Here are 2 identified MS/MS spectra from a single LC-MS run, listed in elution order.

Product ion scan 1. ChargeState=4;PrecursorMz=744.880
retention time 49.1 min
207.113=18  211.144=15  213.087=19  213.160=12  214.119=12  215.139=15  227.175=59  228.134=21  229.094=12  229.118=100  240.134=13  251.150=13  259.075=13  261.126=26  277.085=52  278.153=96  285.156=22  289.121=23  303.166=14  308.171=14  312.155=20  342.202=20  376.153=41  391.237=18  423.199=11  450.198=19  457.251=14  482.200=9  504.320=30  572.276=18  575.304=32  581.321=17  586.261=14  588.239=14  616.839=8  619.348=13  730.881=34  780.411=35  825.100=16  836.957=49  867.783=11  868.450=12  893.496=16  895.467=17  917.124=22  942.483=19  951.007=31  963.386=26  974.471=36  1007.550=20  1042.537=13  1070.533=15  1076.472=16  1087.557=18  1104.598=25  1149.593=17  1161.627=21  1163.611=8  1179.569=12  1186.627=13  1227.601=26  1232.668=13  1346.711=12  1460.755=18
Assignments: {"278.153": "y2 +MK", "391.237": "y3 +L", "504.320": "y4 +L", "619.348": "y5 +D", "1104.598": "y9", "1161.627": "y10 +G", "581.321": "y10++", "1232.668": "y11 +A", "616.839": "y11++", "1346.711": "y12 +N", "1460.755": "y13 +N", "730.881": "y13++", "780.411": "y14++ +V", "836.957": "y15++ +L", "893.496": "y16++ +I", "951.007": "y17++ +D", "1007.550": "y18++ +L", "867.783": "y23+++", "229.118": "b2 +DI", "376.153": "b3 +M(ox)", "963.386": "b8", "482.200": "b8++", "1076.472": "b9 +L", "1179.569": "b21++", "261.126": "y2-NH3", "312.155": "b3-CH4SO", "588.239": "b5-H2O", "213.160": "internal LV", "214.119": "internal VN", "215.139": "internal IT", "227.175": "internal IL", "229.094": "internal NN", "251.150": "internal HL", "259.075": "internal M(ox)E-H2O", "277.085": "internal M(ox)E", "308.171": "internal GHL", "342.202": "internal LDI", "423.199": "internal GHLD"}
ID: DIM(ox)ETYGHLDILVNNAGITRDDLLMK (almost certain)
Observed mass: 2975.491 Da

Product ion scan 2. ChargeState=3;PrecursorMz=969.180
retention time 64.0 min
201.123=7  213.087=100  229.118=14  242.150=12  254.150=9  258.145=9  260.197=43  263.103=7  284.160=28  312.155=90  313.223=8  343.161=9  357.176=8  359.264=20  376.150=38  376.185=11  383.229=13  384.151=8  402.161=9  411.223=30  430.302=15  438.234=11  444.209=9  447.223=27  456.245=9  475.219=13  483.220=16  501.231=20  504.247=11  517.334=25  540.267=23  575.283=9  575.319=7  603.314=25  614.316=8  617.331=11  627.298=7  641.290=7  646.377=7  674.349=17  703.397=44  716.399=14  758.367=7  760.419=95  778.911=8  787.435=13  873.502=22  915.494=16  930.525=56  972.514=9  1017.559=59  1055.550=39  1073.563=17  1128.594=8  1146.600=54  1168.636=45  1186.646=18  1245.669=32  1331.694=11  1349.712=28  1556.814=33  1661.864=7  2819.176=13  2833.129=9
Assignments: {"260.197": "y2 +IK", "359.264": "y3 +V", "430.302": "y4 +A", "517.334": "y5 +S", "646.377": "y6 +E", "703.397": "y7 +G", "760.419": "y8 +G", "873.502": "y9 +L", "930.525": "y10 +G", "1017.559": "y11 +S", "1146.600": "y12 +E", "1245.669": "y13 +V", "1556.814": "y16 +PDV", "778.911": "y16++", "242.150": "b3 +IGA", "456.245": "b5 +VD", "603.314": "b6 +F", "716.399": "b7 +L", "787.435": "b8 +A", "915.494": "b9 +Q", "972.514": "b10 +G", "1073.563": "b11 +T", "1186.646": "b12 +I", "1349.712": "b13 +Y", "1128.594": "y12-H2O", "438.234": "b5-H2O", "1055.550": "b11-H2O", "1168.636": "b12-H2O", "1331.694": "b13-H2O", "575.319": "a6", "201.123": "internal VE-CO", "213.087": "internal PD", "229.118": "internal VE", "258.145": "internal SGL", "263.103": "internal DF", "312.155": "internal PDV", "343.161": "internal GAVD", "357.176": "internal LGGE", "376.150": "internal YPD", "376.185": "internal DFL", "411.223": "internal PDVV", "447.223": "internal DFLA", "475.219": "internal YPDV", "540.267": "internal PDVVE", "627.298": "internal PDVVES"}
ID: IGAVDFLAQGTIYPDVVESGLGGESAVIK (almost certain)
Observed mass: 2904.518 Da

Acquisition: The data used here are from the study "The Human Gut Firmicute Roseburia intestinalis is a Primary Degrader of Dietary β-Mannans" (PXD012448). Taxonomy: Roseburia intestinalis L1-82. Recorded for this sample: strain: L1-82; genome: PRJNA30005; medium: YCFA with 0.5% acetylated galactoglucomannan; time: mid-exponential phase. Proteolysis was carried out with trypsin. Fragmentation was carried out by HCD, with Q Exactive as the instrument.